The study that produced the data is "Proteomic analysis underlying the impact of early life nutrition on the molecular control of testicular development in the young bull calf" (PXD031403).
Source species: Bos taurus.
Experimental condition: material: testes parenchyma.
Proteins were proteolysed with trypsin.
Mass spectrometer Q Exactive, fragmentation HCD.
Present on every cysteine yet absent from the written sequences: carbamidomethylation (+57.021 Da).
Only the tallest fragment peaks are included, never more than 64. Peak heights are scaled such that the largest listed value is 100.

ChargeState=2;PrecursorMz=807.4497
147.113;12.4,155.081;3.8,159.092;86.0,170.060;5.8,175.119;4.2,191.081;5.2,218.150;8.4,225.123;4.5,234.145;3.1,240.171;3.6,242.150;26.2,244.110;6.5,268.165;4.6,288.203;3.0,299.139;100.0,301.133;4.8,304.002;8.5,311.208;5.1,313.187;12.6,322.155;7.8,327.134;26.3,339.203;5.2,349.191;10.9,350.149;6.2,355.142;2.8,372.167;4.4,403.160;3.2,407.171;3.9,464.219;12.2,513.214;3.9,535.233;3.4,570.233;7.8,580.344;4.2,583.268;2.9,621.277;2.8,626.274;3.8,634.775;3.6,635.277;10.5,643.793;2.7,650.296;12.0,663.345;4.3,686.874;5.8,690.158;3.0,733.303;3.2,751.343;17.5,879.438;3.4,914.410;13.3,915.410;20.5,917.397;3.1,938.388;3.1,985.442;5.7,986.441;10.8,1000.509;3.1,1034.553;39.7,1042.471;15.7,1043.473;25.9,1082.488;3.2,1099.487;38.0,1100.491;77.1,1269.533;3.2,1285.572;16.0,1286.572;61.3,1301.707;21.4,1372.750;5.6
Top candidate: LQAPGIPLQLAYDSK
Confidence in the match: probable
Other candidates: none in contention
Modifications: none
Mass error: +1.5 ppm
Explained intensity: 16%
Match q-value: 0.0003
Source protein: Endoglin (ENG, A0AAF6DM78)
Residues: 106-120
Observed mass: 1612.885 Da
Interpreted peaks:
  147.113 y1
  225.123 b2-NH3
  234.145 y2
  242.150 b2
  313.187 b3
  580.344 b6
  583.268 y5
  686.874 y13 2+
  1034.553 y9
  1301.707 y12
  1372.750 y13
Likely also present: YYWGGAYTWDMAK/2 at m/z 806.35, with y2 218.150, b2 327.134, y3 349.191, y4 464.219, b3 513.214, b4 570.233, y5 650.296, y6 751.343, y7 914.410, y8 985.442, y9 1042.471, y10 1099.487, y11 1285.572